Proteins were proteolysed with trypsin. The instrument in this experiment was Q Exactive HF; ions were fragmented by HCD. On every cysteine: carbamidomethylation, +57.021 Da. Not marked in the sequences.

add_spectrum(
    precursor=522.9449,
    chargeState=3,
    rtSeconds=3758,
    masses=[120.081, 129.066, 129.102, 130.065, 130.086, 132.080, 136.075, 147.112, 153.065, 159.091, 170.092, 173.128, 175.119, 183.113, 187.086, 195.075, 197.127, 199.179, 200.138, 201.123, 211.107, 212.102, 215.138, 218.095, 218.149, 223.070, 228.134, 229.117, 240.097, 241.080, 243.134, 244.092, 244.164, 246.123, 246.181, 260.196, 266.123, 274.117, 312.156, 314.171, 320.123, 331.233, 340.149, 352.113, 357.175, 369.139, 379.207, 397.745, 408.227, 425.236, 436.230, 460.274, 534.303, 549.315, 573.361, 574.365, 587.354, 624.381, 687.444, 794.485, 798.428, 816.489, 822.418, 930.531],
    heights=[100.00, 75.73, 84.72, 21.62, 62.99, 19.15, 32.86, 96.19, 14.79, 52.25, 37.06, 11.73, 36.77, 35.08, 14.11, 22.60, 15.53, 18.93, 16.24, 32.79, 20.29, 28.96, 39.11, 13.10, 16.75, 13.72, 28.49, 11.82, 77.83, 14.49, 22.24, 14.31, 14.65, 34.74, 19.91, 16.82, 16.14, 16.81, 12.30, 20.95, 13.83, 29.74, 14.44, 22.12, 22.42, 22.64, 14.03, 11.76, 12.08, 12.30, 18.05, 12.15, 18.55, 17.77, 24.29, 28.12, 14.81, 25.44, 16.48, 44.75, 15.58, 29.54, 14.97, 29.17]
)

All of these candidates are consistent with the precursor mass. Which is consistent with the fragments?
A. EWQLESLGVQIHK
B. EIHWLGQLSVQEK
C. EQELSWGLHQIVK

C fits best. b and y ions matched to peaks: 4 for A, 2 for B and 7 for C.

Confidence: 0.99
Assignments: 129.102 [y1-H2O+], 130.086 [y1-NH3+], 147.112 [y1+], 159.091 [imm W], 240.097 [b2-H2O+], 241.080 [b2-NH3+], 244.164 [y4++], 246.181 [y2+], 369.139 [b3-H2O+], 379.207 [int LHQ], 397.745 [y7++], 436.230 [int GLHQ], 534.303 [y9++], 624.381 [y5+], 794.485 [y7+]